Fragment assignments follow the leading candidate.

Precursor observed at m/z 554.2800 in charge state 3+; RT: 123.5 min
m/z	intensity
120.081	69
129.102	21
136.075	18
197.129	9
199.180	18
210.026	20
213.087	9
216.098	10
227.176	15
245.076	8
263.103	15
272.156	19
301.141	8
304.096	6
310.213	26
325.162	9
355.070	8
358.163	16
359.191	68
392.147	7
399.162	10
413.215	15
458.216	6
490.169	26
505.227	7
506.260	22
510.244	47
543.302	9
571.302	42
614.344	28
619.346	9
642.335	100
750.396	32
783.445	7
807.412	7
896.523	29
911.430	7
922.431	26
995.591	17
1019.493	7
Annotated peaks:
359.191 y3 +PDK
506.260 y4 +F
619.346 y5 +L
750.396 y6 +M
807.412 y7 +G
922.431 y8 +N(deam)
1019.493 y9 +P
510.244 y9(2+)
458.216 b3 +DRW
571.302 b4 +L
642.335 b5 +A
911.430 b8 +PN(deam)G
129.102 y1-H2O
543.302 a4
614.344 a5
213.087 PN(deam) internal
304.096 N(deam)GM internal
120.081 immonium F
Candidate: DRWLAPN(deam)GMLFPDK (confident, 98%)
Formula: C76H113N19O21S
Calculated monoisotopic mass: 1659.8079 Da
Intensity explained: 62%
Backbone bonds with an ion: 9 of 13
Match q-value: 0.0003
Protein's organism: Caenorhabditis elegans
Observed mass: 1659.818 Da
Order taken from the database: D1-W3, P12-K14

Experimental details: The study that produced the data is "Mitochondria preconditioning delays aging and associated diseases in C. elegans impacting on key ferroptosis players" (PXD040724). Origin (species): Caenorhabditis elegans. Proteolysis was carried out with trypsin. Instrument | Q Exactive.